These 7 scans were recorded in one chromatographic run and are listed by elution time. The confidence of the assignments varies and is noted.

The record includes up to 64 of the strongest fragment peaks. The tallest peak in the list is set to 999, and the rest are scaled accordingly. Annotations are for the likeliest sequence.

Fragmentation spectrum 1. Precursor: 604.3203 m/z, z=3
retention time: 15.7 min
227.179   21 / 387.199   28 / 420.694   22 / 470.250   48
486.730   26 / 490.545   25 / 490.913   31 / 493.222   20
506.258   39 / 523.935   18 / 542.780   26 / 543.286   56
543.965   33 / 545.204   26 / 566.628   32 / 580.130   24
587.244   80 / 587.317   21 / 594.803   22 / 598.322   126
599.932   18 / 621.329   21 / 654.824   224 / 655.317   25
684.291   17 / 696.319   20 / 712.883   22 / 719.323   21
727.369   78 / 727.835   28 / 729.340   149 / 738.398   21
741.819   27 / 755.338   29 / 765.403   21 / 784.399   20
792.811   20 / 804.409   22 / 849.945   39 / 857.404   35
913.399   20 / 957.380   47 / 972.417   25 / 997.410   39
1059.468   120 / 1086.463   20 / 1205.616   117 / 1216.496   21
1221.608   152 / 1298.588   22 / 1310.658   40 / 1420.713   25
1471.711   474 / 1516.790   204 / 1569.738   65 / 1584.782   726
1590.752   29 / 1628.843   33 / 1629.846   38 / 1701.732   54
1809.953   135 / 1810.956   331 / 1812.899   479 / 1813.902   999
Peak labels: no assignments
Rank 1: not identified

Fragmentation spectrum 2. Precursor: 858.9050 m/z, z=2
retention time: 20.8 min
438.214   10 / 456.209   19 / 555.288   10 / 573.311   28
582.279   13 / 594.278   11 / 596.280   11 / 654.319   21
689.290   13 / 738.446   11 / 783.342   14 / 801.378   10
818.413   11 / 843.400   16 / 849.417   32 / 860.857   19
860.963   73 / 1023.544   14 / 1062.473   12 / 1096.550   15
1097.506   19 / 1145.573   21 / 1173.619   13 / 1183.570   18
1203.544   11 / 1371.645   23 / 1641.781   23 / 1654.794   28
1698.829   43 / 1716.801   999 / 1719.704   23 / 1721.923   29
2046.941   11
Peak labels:
mz,ion
783.342,y6
1096.550,y9 +SLL
1183.570,y10 +S
1371.645,y12 +ST
1716.801,p
Rank 1: (+57.02)-KC(+57.02)STSSLLEAC(+57.02)TFR (less likely, 20%) / K(+57.02)C(+57.02)STSSLLEAC(+57.02)TFR (less likely, 20%)
The site of the modification is ambiguous.

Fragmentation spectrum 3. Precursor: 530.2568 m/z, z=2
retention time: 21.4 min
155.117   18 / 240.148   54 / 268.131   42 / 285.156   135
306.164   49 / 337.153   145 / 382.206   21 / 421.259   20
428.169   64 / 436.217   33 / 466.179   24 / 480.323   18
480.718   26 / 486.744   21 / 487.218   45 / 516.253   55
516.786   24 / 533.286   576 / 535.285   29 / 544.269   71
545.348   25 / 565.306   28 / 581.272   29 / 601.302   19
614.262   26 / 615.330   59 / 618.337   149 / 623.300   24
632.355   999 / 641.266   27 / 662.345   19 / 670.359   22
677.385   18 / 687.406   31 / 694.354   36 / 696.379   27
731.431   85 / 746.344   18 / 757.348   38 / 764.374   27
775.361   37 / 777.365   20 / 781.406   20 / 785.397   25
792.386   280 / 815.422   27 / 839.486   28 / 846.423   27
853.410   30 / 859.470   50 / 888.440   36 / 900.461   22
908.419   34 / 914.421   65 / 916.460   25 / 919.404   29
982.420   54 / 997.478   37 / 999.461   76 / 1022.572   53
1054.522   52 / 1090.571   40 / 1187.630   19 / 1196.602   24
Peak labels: no assignments
Rank 1: no reliable match

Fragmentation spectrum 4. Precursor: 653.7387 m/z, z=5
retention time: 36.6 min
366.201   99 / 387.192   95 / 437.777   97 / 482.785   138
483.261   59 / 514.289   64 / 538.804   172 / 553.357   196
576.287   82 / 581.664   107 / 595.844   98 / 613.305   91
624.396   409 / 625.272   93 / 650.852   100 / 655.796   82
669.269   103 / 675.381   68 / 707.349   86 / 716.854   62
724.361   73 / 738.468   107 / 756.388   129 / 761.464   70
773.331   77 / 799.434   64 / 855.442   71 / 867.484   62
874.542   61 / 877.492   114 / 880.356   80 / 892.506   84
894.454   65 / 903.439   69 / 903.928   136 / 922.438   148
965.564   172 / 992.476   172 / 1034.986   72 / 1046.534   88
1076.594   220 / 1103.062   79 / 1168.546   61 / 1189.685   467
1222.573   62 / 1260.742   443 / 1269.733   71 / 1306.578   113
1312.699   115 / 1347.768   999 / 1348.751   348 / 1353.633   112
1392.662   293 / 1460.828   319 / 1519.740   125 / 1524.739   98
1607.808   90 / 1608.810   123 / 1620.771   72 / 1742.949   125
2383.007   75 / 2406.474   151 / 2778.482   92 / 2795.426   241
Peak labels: no assignments
Rank 1: no reliable match

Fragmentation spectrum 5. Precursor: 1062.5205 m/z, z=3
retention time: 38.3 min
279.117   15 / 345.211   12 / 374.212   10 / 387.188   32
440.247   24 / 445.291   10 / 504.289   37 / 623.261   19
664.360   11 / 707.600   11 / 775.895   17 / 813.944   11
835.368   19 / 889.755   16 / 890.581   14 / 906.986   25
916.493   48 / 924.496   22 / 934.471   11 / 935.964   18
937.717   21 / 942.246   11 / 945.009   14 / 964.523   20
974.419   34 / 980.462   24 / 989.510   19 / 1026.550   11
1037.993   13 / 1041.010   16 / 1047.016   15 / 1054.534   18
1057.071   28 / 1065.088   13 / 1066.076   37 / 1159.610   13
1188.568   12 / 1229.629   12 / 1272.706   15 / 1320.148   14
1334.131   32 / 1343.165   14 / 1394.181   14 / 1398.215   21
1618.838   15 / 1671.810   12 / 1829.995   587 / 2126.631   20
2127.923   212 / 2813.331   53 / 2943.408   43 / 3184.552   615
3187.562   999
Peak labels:
mz,ion
974.419,y8
1188.568,y10 +TL
504.289,b4
2813.331,b24
1041.010,b18-H2O++
Rank 1: YNILPEKEEFPFALGVQTLPQTC(+57.02)DEPK, carrying a sodium ion in place of a proton (+21.982 Da) at an undetermined site (about even, 40%) / MFIFAILPDGEVVGDSEKFEIENC(+57.02)LANK (less likely, 10%)
More than one peptide fits the precursor and some of the fragments.

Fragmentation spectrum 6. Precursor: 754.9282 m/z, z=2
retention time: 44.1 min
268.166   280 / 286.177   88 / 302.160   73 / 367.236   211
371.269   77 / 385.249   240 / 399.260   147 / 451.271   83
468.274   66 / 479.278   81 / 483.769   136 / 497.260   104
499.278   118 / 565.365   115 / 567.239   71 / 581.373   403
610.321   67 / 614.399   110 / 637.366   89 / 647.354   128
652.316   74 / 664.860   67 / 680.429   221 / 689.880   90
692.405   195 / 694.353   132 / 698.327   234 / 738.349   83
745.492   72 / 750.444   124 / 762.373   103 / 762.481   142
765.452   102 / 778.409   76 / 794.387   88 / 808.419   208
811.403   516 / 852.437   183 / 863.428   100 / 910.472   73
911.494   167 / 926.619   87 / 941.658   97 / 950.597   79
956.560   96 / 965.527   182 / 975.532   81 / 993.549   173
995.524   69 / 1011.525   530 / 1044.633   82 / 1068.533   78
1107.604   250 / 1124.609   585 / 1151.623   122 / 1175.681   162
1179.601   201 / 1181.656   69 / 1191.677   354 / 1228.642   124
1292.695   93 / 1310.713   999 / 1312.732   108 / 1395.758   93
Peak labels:
mz,ion
698.327,y5
811.403,y6 +L
910.472,y7 +V
1011.525,y8 +T
1124.609,y9 +L
1310.713,y11 +SV
286.177,b3 +VVS
385.249,b4 +V
1191.677,b11
794.387,y6-NH3
497.260,y8-H2O++
1107.604,y9-NH3
1292.695,y11-H2O
647.354,y11-NH3++
268.166,b3-H2O
367.236,b4-H2O
581.373,b6-H2O
680.429,b7-H2O
399.260,int. VSVL
Rank 1: VVSVLTVLHQDWL (almost certain, 99%)
Termini: one end was not made by the enzyme
Residues the ladder does not order: H9-D11, W12-L13

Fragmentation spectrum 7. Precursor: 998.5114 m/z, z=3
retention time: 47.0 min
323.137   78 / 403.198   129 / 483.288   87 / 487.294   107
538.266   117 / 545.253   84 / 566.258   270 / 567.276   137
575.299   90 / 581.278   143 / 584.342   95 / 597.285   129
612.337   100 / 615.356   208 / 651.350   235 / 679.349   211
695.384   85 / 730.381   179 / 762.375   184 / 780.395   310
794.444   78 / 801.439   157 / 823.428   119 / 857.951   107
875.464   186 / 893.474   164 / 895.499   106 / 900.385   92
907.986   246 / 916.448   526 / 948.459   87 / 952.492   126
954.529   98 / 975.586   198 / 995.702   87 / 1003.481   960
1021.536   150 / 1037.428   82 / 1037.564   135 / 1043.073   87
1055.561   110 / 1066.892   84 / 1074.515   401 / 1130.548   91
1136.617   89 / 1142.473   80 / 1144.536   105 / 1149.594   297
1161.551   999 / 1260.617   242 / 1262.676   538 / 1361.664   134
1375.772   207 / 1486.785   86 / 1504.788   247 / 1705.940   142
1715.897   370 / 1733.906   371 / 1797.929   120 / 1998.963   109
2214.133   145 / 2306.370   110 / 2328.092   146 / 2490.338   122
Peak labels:
mz,ion
487.294,y4
615.356,y5 +Q
730.381,y6 +D
916.448,y8 +DA
1003.481,y9 +S
1074.515,y10 +A
1161.551,y11 +S
581.278,y11++
1260.617,y12 +V
1361.664,y13 +T
2214.133,y20
403.198,b3 +LW(+31.99)A
566.258,b4 +Y
679.349,b5 +L
780.395,b6 +T
893.474,b7 +I
1021.536,b8 +Q
1149.594,b9 +Q
1262.676,b10 +L
1375.772,b11 +L
1504.788,b12 +E
1733.906,b14 +QT
762.375,b6-H2O
875.464,b7-H2O
1486.785,b12-H2O
1715.897,b14-H2O
538.266,a4
651.350,a5
Rank 1: LW(+31.99)AYLTIQQLLEQTVSASDADQQALR (highly likely, 85%)
Residues the ladder does not order: L1-A3, D19-A20, Q23-R26

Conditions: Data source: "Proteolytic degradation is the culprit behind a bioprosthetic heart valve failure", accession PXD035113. The sample was sourced from Homo sapiens. Cleaved with trypsin. For these measurements the instrument was maXis.